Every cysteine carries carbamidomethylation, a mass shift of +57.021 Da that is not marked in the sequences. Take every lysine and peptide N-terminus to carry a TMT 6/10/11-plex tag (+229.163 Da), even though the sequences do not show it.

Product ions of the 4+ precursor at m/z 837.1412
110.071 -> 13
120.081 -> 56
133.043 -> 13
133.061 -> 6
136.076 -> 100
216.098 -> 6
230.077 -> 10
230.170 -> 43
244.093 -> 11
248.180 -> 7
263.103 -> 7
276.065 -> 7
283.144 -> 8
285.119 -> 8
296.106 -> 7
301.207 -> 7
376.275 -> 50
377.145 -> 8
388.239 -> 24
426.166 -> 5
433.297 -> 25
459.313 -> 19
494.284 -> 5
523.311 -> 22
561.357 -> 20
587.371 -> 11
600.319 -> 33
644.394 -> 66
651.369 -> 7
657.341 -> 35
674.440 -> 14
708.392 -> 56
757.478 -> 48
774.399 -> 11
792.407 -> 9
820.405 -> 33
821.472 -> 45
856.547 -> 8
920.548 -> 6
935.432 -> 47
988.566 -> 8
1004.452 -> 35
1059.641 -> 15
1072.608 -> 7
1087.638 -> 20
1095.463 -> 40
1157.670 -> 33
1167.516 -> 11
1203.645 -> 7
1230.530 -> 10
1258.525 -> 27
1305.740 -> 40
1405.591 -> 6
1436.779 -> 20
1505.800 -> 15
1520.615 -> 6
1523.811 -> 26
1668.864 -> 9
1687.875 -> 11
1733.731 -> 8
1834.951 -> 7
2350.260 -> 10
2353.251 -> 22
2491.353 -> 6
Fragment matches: 376.275 = y1; 523.311 = y2; 651.369 = y3; 708.392 = y4; 821.472 = y5; 920.548 = y6; 301.207 = b1; 388.239 = b2; 600.319 = b4; 657.341 = b5; 820.405 = b6; 935.432 = b7; 1095.463 = b8; 1258.525 = b9; 1405.591 = b10; 1520.615 = b11; 1733.731 = b13; 459.313 = y2-CH4SO; 587.371 = y3-CH4SO; 644.394 = y4-CH4SO; 757.478 = y5-CH4SO; 856.547 = y6-CH4SO; 1305.740 = y10-CH4SO; 792.407 = a6; 1230.530 = a9; 216.098 = internal-NT; 230.077 = internal-DN; 244.093 = internal-GGE; 263.103 = internal-FD; 276.065 = internal-DC; 377.145 = internal-FDN; 426.166 = internal-YFD; 120.081 = immonium F; 133.043 = immonium C(cam); 136.076 = immonium Y; 230.170 = tag ion
Proposed sequence: ASPDGYDCYFDNVGGEFSNTVIGQM[+15.9949]K
Estimated probability: 99%
Elemental formula: C140[13C]8H219N33[15N]2O49S2
Error: -0.4 ppm
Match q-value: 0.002
Protein: Prostaglandin reductase 1 (PTGR1, Q14914)
Species: Homo sapiens
Residues whose order the peaks leave open: P3-D4, N12-V13, G14-T20

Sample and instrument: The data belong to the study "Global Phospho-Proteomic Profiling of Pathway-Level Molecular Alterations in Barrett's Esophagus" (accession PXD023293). Organism: Homo sapiens. Experimental condition: material: esophageal biopsy; multiplexed: Barrett's esophagus, paired adjacent normal and non-Barrett's control biopsies. The sample was digested using trypsin. Spectrometer: Q Exactive HF-X. Where isotope peaks gave a fragment's charge, it was converted to its singly charged m/z.